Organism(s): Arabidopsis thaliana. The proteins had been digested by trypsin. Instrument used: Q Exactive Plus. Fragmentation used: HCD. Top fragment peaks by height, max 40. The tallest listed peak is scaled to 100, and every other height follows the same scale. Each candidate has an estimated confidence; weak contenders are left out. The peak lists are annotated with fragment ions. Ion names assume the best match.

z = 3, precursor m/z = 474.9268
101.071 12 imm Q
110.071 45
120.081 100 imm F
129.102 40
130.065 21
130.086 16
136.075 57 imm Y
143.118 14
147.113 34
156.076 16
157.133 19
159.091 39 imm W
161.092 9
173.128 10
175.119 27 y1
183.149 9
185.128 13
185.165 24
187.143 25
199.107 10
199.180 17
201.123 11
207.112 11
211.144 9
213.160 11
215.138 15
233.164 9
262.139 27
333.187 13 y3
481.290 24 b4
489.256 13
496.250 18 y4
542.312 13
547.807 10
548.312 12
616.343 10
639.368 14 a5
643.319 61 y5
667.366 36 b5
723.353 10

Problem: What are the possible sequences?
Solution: RPVQWIFYTGR
Match confidence: 0.99
Lower-ranked matches: n/a

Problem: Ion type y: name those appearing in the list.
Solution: y1, y3, y4 and y5.

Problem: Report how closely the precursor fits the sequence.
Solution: Taking 474.9262 as the calculated m/z, the error equals +1.2 ppm.